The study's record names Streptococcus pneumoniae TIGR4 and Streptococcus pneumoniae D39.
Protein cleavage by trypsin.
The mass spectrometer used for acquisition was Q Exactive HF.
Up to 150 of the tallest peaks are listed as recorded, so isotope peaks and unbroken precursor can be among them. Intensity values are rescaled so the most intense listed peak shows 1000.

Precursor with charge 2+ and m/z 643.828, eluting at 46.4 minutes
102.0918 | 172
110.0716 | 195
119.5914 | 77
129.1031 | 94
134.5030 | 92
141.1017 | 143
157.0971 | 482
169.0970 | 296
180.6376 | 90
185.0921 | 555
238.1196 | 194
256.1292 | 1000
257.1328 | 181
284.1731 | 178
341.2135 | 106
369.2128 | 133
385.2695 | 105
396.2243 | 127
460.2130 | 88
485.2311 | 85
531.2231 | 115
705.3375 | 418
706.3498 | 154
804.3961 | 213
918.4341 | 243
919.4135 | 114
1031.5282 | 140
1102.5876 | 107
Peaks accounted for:
256.1292: b3
185.0921: b2
157.0971: a2
705.3375: y6
169.0970: internal PA
918.4341: y8
804.3961: y7
110.0716: immonium H
238.1196: b3-H2O
257.1328: b3+i
284.1731: y2
141.1017: internal PA-CO
1031.5282: y9
369.2128: b4
396.2243: internal PALN
129.1031: y1-H2O
Proposed peptides:
#1 SPALNVGYNSHK (very high, 99%)
Mods: none
Molecular formula: C56H87N17O18
Theoretical neutral mass: 1285.6415 Da
Share of listed intensity explained: 78%
Bond coverage: 6 of 11
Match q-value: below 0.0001
Source protein: Small ribosomal subunit protein uS12 (rpsL, Q04MH9)
Location: 21-32
Precursor neutral mass: 1285.641 Da
Residues the ladder does not order: S1-P2, G7-S10, H11-K12